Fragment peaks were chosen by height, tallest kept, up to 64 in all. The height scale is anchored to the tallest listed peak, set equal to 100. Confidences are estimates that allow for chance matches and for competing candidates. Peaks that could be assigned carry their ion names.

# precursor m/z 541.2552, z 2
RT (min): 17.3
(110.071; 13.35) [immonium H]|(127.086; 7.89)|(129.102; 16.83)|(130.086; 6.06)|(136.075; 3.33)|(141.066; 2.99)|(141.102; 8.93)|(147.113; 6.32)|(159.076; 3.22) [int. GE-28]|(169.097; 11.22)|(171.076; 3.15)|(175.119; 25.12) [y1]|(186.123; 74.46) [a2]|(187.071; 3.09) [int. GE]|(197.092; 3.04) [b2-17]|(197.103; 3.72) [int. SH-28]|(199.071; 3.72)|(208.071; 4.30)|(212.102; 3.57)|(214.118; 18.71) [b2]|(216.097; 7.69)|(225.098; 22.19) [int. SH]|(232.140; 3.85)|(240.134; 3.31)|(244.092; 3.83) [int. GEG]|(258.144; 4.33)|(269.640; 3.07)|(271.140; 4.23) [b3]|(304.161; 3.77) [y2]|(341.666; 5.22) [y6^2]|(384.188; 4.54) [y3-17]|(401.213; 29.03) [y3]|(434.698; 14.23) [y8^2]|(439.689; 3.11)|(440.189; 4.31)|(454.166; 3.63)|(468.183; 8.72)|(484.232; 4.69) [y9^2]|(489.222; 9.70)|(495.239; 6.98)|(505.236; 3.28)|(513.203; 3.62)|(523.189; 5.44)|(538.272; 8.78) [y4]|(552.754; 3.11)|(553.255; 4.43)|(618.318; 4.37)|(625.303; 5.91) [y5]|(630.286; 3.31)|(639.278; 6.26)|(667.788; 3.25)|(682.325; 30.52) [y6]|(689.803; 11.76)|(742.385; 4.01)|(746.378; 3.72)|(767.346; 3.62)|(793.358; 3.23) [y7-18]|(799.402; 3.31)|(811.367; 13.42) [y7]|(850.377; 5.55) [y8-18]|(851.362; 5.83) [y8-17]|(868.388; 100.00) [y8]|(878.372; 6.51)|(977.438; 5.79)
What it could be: {"NVGEGSHPER": 0.99}
Modifications: none | Elemental formula: C43H68N16O17 | Theoretical neutral mass: 1080.4948 Da | Precursor mass error: +0.9 ppm | Source protein: Filamin-C (FLNC, Q14315) | Location: 757-766 | Protein's organism: Homo sapiens | Precursor neutral mass: 1080.496 Da

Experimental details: Organism of origin: Homo sapiens. Sample details: clinical group: histologically normal; time: adult; material: heart; extract: SDS-PAGE gel protein fractionation; method: gel fractionation, LTQ Orbitrap Elite; fraction: 08. Fragmented by HCD.